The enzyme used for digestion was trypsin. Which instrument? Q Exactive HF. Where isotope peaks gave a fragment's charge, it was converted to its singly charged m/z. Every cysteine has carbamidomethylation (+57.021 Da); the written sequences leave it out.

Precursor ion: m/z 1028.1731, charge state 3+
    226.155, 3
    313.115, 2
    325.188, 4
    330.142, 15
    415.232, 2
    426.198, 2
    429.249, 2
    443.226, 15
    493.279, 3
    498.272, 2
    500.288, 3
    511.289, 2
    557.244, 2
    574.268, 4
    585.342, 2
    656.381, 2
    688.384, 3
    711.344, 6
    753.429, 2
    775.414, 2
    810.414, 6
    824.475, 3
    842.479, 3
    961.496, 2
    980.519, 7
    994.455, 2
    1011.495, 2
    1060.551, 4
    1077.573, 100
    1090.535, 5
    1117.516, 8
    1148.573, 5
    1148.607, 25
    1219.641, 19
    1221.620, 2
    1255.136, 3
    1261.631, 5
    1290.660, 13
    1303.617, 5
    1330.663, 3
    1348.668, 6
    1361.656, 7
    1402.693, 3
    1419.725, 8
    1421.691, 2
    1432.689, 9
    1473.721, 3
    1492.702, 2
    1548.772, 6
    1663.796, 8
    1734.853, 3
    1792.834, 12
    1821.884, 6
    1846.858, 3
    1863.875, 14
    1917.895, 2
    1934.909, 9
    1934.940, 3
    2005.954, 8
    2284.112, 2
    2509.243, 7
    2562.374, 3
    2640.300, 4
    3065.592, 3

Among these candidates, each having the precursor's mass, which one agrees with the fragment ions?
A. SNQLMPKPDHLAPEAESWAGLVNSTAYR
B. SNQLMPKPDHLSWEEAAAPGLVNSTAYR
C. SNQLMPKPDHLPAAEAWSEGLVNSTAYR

B
b and y ions that find a matching peak: 15 for A, 25 for B and 15 for C.

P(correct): 99%
Ion assignments: 226.155: internal-PK; 313.115: b3-NH3; 330.142: b3; 415.232: a4; 426.198: b4-NH3; 443.226: b4; 557.244: b5-NH3; 574.268: b5; 688.384: internal-PKPDHL; 711.344: y6; 810.414: y7; 980.519: y9; 1011.495: b9; 1060.551: y10-NH3; 1077.573: y10; 1148.607: y11; 1219.641: y12; 1255.136: y23^2; 1261.631: b11; 1330.663: b12-H2O; 1348.668: b12; 1402.693: y14-NH3; 1419.725: y14; 1548.772: y15; 1663.796: b14; 1734.853: y16; 1792.834: b15; 1821.884: y17; 1846.858: b16-NH3; 1863.875: b16; 1917.895: b17-NH3; 1934.909: b17; 2005.954: b18; 2284.112: y21; 2509.243: y23; 2640.300: y24